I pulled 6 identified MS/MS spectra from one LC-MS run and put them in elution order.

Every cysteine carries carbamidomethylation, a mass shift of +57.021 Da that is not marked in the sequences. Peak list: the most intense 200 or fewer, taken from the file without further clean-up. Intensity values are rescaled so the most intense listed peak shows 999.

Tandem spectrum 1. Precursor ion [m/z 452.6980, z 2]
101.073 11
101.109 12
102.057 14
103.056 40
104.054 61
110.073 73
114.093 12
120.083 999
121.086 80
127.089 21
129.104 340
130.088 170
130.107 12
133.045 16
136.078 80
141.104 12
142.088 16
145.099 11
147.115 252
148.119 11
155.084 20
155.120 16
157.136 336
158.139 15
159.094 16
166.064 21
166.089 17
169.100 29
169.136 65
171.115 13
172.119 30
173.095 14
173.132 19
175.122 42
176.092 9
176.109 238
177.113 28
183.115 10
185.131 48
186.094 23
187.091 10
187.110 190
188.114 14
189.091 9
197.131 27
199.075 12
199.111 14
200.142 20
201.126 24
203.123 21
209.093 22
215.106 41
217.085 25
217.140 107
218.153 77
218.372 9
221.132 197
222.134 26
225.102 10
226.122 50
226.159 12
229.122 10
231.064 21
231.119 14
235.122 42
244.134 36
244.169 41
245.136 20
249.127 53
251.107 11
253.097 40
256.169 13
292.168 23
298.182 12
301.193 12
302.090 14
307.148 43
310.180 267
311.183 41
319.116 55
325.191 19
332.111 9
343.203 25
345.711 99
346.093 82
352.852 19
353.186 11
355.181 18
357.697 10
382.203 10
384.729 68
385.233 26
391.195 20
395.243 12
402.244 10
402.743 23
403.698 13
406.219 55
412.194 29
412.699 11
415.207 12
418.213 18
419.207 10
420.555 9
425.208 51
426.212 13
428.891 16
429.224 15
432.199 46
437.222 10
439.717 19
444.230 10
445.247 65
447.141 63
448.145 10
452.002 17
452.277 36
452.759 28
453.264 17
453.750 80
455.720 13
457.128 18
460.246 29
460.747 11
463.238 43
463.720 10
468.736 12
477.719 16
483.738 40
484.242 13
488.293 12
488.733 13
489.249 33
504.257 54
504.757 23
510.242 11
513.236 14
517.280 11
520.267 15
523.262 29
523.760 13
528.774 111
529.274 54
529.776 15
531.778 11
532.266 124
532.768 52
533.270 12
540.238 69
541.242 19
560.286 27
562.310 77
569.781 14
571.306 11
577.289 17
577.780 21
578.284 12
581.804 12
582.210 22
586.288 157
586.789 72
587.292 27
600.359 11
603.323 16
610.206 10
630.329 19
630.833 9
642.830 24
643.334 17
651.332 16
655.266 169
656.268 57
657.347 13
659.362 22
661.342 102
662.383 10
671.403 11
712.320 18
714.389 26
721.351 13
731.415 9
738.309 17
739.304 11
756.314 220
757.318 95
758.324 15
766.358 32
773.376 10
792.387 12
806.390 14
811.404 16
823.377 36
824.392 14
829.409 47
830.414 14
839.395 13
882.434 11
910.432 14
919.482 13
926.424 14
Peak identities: [(147.12, "y1"), (310.18, "y2"), (425.21, "y3"), (540.24, "y4"), (655.27, "y5"), (756.31, "y6"), (249.13, "b2"), (129.10, "y1-H2O"), (130.09, "y1-NH3"), (292.17, "y2-H2O"), (738.31, "y6-H2O"), (231.12, "b2-H2O"), (221.13, "a2"), (332.11, "internal-TDD"), (346.09, "internal-DDD"), (447.14, "internal-TDDD"), (101.11, "immonium K"), (120.08, "immonium F"), (136.08, "immonium Y"), (121.09, "immonium F isotope"), (130.11, "y1-H2O isotope"), (148.12, "y1 isotope"), (222.13, "a2 isotope"), (311.18, "y2 isotope"), (426.21, "y3 isotope"), (448.15, "internal-TDDD isotope"), (541.24, "y4 isotope"), (656.27, "y5 isotope"), (757.32, "y6 isotope"), (758.32, "y6 2nd isotope")]
Call: FTDDDYK at M+1 - 99%
Bond coverage: 6 of 6

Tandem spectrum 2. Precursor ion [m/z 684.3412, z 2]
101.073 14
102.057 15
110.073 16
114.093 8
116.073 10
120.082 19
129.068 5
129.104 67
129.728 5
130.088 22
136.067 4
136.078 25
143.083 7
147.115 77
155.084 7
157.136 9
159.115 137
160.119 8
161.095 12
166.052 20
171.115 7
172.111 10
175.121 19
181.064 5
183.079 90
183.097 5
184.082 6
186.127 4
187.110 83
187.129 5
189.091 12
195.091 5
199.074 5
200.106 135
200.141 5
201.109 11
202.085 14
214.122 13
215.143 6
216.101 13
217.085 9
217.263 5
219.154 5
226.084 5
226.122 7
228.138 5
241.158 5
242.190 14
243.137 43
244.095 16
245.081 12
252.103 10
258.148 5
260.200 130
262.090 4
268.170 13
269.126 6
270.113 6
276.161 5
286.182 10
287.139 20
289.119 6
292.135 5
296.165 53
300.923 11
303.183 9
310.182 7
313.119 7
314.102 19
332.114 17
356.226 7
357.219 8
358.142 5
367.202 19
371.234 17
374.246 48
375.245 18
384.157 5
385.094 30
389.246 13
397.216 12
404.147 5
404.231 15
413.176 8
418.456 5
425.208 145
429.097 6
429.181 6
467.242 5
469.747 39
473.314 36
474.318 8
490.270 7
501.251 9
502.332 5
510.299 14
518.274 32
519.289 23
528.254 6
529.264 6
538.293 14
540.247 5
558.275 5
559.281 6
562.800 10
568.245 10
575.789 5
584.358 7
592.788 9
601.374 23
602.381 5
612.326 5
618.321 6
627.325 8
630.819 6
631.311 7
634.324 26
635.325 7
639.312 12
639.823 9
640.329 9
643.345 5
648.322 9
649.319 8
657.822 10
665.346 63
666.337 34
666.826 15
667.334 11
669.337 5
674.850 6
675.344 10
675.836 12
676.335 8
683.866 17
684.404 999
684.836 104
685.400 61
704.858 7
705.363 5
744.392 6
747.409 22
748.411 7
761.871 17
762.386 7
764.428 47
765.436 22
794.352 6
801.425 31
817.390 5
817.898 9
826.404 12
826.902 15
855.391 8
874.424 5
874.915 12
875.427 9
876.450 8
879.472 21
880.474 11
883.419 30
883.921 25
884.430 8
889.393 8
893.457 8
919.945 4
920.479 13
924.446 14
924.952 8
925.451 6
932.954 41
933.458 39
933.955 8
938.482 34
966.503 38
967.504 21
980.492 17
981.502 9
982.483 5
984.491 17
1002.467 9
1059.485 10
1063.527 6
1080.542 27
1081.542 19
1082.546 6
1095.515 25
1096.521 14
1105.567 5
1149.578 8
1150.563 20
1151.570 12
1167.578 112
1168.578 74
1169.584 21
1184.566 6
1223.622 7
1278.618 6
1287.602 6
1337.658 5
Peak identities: [(147.12, "y1"), (260.20, "y2"), (374.25, "y3"), (473.31, "y4"), (601.37, "y5"), (879.47, "y7"), (966.50, "y8"), (1080.54, "y9"), (1167.58, "y10"), (648.32, "y11++"), (200.11, "b2"), (287.14, "b3"), (129.10, "y1-H2O"), (130.09, "y1-NH3"), (242.19, "y2-H2O"), (357.22, "y3-NH3"), (747.41, "y6-NH3"), (1063.53, "y9-NH3"), (1149.58, "y10-H2O"), (1150.56, "y10-NH3"), (1278.62, "y11-NH3"), (639.31, "y11-H2O++"), (183.08, "b2-NH3"), (269.13, "b3-H2O"), (270.11, "b3-NH3"), (384.16, "b4-NH3"), (172.11, "a2"), (289.12, "internal-SNS"), (404.15, "internal-SNSD"), (101.07, "immonium Q"), (136.08, "immonium Y"), (184.08, "b2-NH3 isotope"), (201.11, "b2 isotope"), (474.32, "y4 isotope"), (602.38, "y5 isotope"), (748.41, "y6-NH3 isotope"), (880.47, "y7 isotope"), (967.50, "y8 isotope"), (1081.54, "y9 isotope"), (1082.55, "y9 2nd isotope"), (1151.57, "y10-NH3 isotope"), (1168.58, "y10 isotope"), (1169.58, "y10 2nd isotope")]
Call: AQSNSDYQVNLK at M+1 - 99%
Bond coverage: 10 of 11

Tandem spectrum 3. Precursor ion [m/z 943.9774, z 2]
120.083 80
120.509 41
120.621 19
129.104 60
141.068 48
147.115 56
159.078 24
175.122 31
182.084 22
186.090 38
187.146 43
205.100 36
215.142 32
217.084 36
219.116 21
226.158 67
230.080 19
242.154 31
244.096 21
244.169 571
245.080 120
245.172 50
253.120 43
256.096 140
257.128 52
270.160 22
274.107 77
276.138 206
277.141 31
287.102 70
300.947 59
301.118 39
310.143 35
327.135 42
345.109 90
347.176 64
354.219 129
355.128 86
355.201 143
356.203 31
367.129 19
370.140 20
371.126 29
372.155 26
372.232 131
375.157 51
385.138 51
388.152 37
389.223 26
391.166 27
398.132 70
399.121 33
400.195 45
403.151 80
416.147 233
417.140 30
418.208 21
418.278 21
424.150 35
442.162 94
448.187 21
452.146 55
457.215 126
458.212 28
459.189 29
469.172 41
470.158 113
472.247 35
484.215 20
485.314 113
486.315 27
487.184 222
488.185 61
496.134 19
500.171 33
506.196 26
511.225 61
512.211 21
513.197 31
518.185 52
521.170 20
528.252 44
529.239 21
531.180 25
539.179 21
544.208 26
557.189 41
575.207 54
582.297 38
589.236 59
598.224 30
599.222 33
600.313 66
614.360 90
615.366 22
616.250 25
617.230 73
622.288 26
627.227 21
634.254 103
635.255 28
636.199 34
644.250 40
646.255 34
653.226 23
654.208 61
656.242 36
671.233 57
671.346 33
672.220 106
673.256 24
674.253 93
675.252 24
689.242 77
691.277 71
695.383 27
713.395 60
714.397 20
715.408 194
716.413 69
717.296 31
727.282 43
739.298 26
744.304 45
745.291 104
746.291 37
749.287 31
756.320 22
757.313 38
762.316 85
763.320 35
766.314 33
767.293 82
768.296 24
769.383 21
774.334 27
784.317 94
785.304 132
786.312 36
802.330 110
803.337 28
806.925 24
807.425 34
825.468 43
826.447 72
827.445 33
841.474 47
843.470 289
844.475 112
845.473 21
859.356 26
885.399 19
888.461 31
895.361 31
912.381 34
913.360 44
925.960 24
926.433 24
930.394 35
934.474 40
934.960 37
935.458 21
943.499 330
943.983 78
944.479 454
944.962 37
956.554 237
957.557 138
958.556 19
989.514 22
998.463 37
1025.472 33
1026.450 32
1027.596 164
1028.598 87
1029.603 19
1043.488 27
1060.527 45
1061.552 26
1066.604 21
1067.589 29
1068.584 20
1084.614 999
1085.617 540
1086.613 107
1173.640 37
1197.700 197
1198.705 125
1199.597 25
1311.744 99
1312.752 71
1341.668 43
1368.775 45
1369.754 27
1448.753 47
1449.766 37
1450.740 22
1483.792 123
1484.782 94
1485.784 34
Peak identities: [(147.12, "y1"), (244.17, "y2"), (372.23, "y3"), (485.31, "y4"), (614.36, "y5"), (715.41, "y6"), (843.47, "y7"), (956.55, "y8"), (1027.60, "y9"), (1084.61, "y10"), (1197.70, "y11"), (1311.74, "y12"), (1368.78, "y13"), (1483.79, "y14"), (806.93, "y15++"), (159.08, "b2"), (274.11, "b3"), (403.15, "b4"), (518.19, "b5"), (575.21, "b6"), (689.24, "b7"), (802.33, "b8"), (859.36, "b9"), (930.39, "b10"), (1043.49, "b11"), (129.10, "y1-H2O"), (226.16, "y2-H2O"), (354.22, "y3-H2O"), (355.20, "y3-NH3"), (826.45, "y7-NH3"), (1066.60, "y10-H2O"), (1067.59, "y10-NH3"), (141.07, "b2-H2O"), (256.10, "b3-H2O"), (385.14, "b4-H2O"), (500.17, "b5-H2O"), (557.19, "b6-H2O"), (671.23, "b7-H2O"), (672.22, "b7-NH3"), (784.32, "b8-H2O"), (785.30, "b8-NH3"), (912.38, "b10-H2O"), (913.36, "b10-NH3"), (1025.47, "b11-H2O"), (1026.45, "b11-NH3"), (375.16, "a4"), (774.33, "a8"), (934.47, "p-H2O++"), (934.96, "p-NH3++"), (217.08, "internal-TD"), (242.15, "internal-IQ"), (245.08, "internal-DE"), (287.10, "internal-N[+0.9840]GN"), (416.15, "internal-EN[+0.9840]GN"), (472.25, "internal-IQTE"), (245.17, "y2 isotope"), (356.20, "y3-NH3 isotope"), (486.32, "y4 isotope"), (615.37, "y5 isotope"), (716.41, "y6 isotope"), (786.31, "b8-NH3 isotope"), (803.34, "b8 isotope"), (807.43, "y15++ isotope"), (827.45, "y7-NH3 isotope"), (844.48, "y7 isotope"), (845.47, "y7 2nd isotope"), (935.46, "p-NH3++ isotope"), (957.56, "y8 isotope"), (958.56, "y8 2nd isotope"), (1028.60, "y9 isotope"), (1029.60, "y9 2nd isotope"), (1068.58, "y10-NH3 isotope"), (1085.62, "y10 isotope"), (1086.61, "y10 2nd isotope"), (1198.71, "y11 isotope"), (1312.75, "y12 isotope")]
Call: GTDEN[+0.9840]GNIGAIQTEIQPK at M+1 - 90%
Bond coverage: 16 of 17

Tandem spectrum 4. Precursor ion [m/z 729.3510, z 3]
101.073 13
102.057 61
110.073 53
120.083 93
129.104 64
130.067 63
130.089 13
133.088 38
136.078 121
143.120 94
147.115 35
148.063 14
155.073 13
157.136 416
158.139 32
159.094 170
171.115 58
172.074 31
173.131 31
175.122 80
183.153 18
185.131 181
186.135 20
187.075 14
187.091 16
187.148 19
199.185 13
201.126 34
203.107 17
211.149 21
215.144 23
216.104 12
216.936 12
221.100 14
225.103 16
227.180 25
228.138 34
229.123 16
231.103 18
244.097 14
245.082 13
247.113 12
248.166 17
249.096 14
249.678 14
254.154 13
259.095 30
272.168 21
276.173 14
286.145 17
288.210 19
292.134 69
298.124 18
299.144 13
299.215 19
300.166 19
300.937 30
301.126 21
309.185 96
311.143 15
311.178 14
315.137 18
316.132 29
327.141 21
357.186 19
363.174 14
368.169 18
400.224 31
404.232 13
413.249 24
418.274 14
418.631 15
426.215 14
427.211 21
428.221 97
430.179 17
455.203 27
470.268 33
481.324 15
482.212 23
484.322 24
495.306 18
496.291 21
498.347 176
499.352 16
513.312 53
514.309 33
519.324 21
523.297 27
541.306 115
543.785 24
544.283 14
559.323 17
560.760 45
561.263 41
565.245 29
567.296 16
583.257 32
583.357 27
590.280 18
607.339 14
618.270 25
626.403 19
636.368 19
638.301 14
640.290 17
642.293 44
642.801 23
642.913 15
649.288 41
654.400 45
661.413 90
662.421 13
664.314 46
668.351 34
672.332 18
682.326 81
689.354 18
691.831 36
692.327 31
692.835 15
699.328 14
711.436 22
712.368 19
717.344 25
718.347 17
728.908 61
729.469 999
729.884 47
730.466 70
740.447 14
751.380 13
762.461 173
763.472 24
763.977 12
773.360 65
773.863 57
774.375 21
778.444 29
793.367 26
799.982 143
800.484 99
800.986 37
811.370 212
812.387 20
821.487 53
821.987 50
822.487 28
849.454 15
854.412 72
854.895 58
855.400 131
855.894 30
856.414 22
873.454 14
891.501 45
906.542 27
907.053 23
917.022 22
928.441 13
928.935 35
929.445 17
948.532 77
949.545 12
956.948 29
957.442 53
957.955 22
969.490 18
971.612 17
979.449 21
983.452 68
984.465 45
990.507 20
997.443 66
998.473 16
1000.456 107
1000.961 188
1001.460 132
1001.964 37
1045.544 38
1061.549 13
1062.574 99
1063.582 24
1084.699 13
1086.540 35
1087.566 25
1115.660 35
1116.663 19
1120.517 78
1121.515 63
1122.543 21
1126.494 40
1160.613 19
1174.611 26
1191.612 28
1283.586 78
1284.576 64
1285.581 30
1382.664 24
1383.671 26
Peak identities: [(175.12, "y1"), (276.17, "y2"), (404.23, "y3"), (567.30, "y4"), (668.35, "y5"), (854.41, "y7"), (983.45, "y8"), (1120.52, "y9"), (560.76, "y9++"), (1283.59, "y10"), (642.29, "y10++"), (1382.66, "y11"), (691.83, "y11++"), (773.36, "y12++"), (854.90, "y13++"), (928.44, "y14++"), (956.95, "y15++"), (638.30, "y15+++"), (1000.46, "y16++"), (185.13, "b2"), (272.17, "b3"), (254.15, "b3-H2O"), (311.18, "b4-H2O"), (157.14, "a2"), (292.13, "internal-SGF"), (430.18, "internal-YHE"), (101.07, "immonium Q"), (102.06, "immonium E"), (110.07, "immonium H"), (120.08, "immonium F"), (136.08, "immonium Y"), (158.14, "a2 isotope"), (186.14, "b2 isotope"), (561.26, "y9++ isotope"), (692.33, "y11++ isotope"), (773.86, "y12++ isotope"), (855.40, "y13++ isotope"), (855.89, "y13++ 2nd isotope"), (928.94, "y14++ isotope"), (929.45, "y14++ 2nd isotope"), (957.44, "y15++ isotope"), (1000.96, "y16++ isotope"), (1001.46, "y16++ 2nd isotope"), (1001.96, "y16++ 3rd isotope"), (1121.52, "y9 isotope"), (1383.67, "y11 isotope")]
Call: ALSGFYYVYHEGETYQTR at M+2 - 99%
Bond coverage: 15 of 17

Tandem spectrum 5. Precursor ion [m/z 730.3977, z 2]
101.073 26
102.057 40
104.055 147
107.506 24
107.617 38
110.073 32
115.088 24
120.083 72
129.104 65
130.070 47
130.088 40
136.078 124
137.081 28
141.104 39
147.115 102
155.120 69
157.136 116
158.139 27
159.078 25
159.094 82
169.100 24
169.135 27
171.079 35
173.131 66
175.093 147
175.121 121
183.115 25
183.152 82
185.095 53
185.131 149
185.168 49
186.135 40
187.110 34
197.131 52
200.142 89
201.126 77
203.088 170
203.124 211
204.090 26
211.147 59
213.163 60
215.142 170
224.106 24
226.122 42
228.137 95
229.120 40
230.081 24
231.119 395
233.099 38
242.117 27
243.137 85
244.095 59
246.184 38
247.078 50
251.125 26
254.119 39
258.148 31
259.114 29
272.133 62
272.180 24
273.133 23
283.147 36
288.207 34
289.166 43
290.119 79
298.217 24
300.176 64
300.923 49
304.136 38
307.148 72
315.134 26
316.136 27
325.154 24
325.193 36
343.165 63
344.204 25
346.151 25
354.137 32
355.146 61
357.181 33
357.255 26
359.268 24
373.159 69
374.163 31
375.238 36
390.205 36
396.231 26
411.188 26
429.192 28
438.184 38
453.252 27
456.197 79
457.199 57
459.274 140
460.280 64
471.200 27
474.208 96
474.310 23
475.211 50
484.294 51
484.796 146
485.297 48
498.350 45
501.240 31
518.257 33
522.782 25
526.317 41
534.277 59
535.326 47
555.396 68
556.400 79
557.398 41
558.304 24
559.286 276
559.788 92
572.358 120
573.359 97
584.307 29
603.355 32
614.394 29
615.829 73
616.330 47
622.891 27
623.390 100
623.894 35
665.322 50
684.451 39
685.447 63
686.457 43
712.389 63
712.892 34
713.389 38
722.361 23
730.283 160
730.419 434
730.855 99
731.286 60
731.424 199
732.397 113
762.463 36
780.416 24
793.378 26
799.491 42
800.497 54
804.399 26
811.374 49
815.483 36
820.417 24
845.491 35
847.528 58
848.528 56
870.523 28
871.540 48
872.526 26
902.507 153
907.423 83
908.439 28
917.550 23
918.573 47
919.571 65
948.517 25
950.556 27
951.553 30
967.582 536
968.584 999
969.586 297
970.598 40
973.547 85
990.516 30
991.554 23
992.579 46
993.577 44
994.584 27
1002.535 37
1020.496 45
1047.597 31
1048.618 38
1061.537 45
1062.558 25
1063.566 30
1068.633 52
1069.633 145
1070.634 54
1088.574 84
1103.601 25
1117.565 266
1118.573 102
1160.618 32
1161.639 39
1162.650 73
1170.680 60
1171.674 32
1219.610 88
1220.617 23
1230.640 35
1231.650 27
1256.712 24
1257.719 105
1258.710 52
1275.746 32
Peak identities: [(175.12, "y1"), (289.17, "y2"), (459.27, "y4"), (572.36, "y5"), (685.45, "y6"), (799.49, "y7"), (870.52, "y8"), (967.58, "y9"), (484.29, "y9++"), (1068.63, "y10"), (1256.71, "y12"), (203.09, "b2"), (290.12, "b3"), (950.56, "y9-NH3"), (373.16, "b4-H2O"), (474.21, "b5-H2O"), (175.09, "a2"), (283.15, "internal-PAN"), (396.23, "internal-PANI"), (104.06, "immonium M"), (204.09, "b2 isotope"), (374.16, "b4-H2O isotope"), (460.28, "y4 isotope"), (475.21, "b5-H2O isotope"), (484.80, "y9++ isotope"), (485.30, "y9++ 2nd isotope"), (573.36, "y5 isotope"), (800.50, "y7 isotope"), (951.55, "y9-NH3 isotope"), (968.58, "y9 isotope"), (969.59, "y9 2nd isotope"), (970.60, "y9 3rd isotope"), (1069.63, "y10 isotope"), (1070.63, "y10 2nd isotope"), (1257.72, "y12 isotope")]
Call: MASTTPANILGLNR at M+1 - 99%
Bond coverage: 11 of 13

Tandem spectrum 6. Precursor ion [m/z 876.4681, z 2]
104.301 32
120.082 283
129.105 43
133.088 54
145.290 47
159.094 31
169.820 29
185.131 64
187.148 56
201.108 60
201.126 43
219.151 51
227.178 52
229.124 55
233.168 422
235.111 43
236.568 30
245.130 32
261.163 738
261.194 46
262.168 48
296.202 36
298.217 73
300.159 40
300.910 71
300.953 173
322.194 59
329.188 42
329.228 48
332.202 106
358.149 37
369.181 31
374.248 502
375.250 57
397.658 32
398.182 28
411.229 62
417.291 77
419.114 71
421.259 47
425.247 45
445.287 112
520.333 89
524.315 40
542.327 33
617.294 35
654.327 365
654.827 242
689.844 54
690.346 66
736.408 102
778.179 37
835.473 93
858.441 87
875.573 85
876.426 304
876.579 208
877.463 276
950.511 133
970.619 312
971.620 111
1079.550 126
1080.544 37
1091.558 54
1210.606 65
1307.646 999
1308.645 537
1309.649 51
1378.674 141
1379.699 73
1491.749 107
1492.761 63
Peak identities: [(322.19, "y2"), (421.26, "y3"), (520.33, "y4"), (736.41, "y6"), (835.47, "y7"), (950.51, "y8"), (1079.55, "y9"), (1210.61, "y10"), (1307.65, "y11"), (654.33, "y11++"), (1378.67, "y12"), (689.84, "y12++"), (1491.75, "y13"), (261.16, "b2"), (374.25, "b3"), (445.29, "b4"), (233.17, "a2"), (417.29, "a4"), (185.13, "internal-LA"), (201.13, "internal-VT"), (227.18, "internal-IL"), (298.22, "internal-ILA"), (358.15, "internal-PME"), (120.08, "immonium F"), (262.17, "b2 isotope"), (375.25, "b3 isotope"), (654.83, "y11++ isotope"), (690.35, "y12++ isotope"), (1080.54, "y9 isotope"), (1308.65, "y11 isotope"), (1309.65, "y11 2nd isotope"), (1492.76, "y13 isotope")]
Call: FILAPMEDVTDVVFR - 99%
Precursor error: +14.4 ppm; Bond coverage: 11 of 14

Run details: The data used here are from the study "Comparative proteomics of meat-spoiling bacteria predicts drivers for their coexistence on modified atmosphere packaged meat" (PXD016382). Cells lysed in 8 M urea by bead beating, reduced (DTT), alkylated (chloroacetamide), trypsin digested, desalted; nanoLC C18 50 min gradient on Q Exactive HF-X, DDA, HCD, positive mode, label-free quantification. Recorded for this sample: material: bacterial cells; medium: meat simulation medium; time: exponential growth phase. Proteolysis: trypsin. Acquisition: HCD on Q Exactive HF-X.